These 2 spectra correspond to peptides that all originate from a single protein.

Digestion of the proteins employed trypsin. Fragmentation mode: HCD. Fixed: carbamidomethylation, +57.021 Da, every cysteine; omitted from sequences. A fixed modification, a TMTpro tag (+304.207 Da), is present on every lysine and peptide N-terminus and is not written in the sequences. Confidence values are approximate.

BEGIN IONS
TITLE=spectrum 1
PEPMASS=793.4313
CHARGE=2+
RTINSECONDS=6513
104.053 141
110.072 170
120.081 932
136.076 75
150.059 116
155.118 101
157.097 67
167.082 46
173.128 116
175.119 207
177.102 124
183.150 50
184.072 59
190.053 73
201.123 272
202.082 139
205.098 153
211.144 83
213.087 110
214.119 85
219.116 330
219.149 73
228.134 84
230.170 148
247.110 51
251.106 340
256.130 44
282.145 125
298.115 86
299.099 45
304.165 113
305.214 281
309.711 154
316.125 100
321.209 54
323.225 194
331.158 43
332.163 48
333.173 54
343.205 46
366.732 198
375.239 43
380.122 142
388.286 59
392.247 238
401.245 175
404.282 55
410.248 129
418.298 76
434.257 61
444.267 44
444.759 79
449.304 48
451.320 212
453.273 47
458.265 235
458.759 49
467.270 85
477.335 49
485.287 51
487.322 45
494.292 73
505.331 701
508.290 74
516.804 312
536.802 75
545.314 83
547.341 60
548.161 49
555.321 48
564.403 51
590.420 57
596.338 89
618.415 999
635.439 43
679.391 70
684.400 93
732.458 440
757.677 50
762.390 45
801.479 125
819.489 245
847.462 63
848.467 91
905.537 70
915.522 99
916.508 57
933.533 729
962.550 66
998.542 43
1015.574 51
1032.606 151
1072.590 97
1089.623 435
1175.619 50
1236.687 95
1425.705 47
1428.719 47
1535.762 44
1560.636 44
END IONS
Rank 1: SLINSNVGFVTM (secure, 99%)
Ion assignments:
104.053  imm. M
120.081  imm. F
150.059  y1
157.097  internal-VG
173.128  internal-VT-CO
177.102  internal-GF-CO
184.072  internal-NS-H2O
201.123  internal-VT
202.082  internal-NS
205.098  internal-GF
214.119  internal-NV
228.134  internal-IN
251.106  y2
298.115  internal-NSN-H2O
304.165  internal-VGF
305.214  tag ion
316.125  internal-NSN
332.163  y3-H2O
392.247  b1
477.335  a2
487.322  b2-H2O
505.331  b2
590.420  a3
618.415  b3
732.458  b4
801.479  b5-H2O
819.489  b5
905.537  a6
915.522  b6-H2O
916.508  b6-NH3
933.533  b6
1015.574  b7-NH3
1032.606  b7
1072.590  b8-NH3
1089.623  b8
1236.687  b9

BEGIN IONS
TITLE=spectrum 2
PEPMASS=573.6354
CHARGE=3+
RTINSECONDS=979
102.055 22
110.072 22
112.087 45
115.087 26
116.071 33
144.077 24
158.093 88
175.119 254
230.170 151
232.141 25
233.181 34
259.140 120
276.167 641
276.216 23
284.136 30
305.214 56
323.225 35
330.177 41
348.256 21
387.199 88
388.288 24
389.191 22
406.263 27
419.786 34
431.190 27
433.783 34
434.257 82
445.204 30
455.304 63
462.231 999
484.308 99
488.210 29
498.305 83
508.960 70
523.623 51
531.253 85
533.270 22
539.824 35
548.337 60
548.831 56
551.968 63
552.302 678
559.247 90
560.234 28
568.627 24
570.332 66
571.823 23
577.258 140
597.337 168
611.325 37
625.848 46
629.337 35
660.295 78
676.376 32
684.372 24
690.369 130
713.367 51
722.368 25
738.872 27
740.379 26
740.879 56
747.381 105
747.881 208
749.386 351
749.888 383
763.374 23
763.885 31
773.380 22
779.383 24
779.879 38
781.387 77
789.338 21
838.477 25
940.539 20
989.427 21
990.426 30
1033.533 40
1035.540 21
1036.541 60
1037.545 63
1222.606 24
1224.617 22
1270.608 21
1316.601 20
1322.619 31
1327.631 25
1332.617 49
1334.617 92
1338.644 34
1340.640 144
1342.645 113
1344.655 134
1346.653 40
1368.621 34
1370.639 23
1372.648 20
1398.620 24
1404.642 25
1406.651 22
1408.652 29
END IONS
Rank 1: EKEM(ox)N(deam)GETR (secure, 99%)
Ion assignments:
102.055  imm. E
112.087  imm. R-NH3
158.093  y1-NH3
175.119  y1
259.140  y2-NH3
276.167  y2
305.214  tag ion
387.199  y3-H2O
406.263  a1
433.783  b2^2
434.257  b1
445.204  y4-NH3
462.231  y4
498.305  b3^2
552.302  precursor-CH4SO^3
559.247  y5-H2O
560.234  y5-NH3
571.823  b4^2
577.258  y5
629.337  b5^2
660.295  y6-CH4SO
713.367  b7-H2O^2
722.368  b7^2
763.885  b8-H2O^2
789.338  y7-CH4SO

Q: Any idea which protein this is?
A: Nucleolar RNA helicase 2 (DDX21, Q9NR30, Homo sapiens).

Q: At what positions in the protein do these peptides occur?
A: EKEMNGETR (136-144), SLINSNVGFVTM (628-639).

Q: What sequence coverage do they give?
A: 21 of 783 residues covered (3%).